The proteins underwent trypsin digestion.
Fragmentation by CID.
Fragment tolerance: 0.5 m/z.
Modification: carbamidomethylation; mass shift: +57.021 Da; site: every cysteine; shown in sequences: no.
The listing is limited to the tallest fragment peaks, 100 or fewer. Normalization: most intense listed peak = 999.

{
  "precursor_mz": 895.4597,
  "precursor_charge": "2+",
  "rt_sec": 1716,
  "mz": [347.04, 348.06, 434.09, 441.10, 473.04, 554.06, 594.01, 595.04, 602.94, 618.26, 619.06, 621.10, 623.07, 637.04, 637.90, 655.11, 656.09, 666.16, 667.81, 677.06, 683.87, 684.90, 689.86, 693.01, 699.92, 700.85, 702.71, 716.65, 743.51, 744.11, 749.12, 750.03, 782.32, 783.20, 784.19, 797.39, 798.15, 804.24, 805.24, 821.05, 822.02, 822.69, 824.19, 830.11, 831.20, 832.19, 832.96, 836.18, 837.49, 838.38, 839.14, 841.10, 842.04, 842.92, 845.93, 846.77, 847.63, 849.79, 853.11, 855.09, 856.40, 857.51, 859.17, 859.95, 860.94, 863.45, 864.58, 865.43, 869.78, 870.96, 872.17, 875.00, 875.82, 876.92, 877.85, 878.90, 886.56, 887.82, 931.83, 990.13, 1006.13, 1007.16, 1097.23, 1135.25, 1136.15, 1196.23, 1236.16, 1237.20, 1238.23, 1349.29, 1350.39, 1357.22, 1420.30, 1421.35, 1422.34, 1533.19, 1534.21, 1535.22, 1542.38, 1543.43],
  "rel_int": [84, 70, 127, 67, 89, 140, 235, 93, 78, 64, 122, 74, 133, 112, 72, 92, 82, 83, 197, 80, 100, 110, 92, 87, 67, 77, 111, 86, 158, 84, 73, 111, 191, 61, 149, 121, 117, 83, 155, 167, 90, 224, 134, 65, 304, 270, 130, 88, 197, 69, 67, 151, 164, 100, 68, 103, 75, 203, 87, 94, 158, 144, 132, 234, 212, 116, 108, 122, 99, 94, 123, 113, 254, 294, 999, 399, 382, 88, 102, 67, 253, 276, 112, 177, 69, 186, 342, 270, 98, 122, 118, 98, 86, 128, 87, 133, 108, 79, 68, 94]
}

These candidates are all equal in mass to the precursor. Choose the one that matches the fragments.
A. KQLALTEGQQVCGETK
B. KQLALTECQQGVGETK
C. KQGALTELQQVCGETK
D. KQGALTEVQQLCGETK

Candidate A: KQLALTEGQQVCGETK. Matched ions (b and y): 21 for A, 17 for B, 11 for C and 7 for D.

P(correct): 0.99
Peak annotations:
  434.09 y4
  441.10 b4
  554.06 b5
  594.01 y5
  595.04 y5+i
  637.04 b6-H2O
  655.11 b6
  693.01 y6
  784.19 b7
  821.05 y7
  822.02 y7+i
  824.19 b8-NH3
  831.20 y15^2
  841.10 b8
  886.56 parent-H2O^2
  1006.13 y9
  1097.23 b10
  1135.25 y10
  1136.15 y10+i
  1236.16 y11
  1237.20 y11+i
  1349.29 y12
  1350.39 y12+i
  1420.30 y13
  1542.38 b14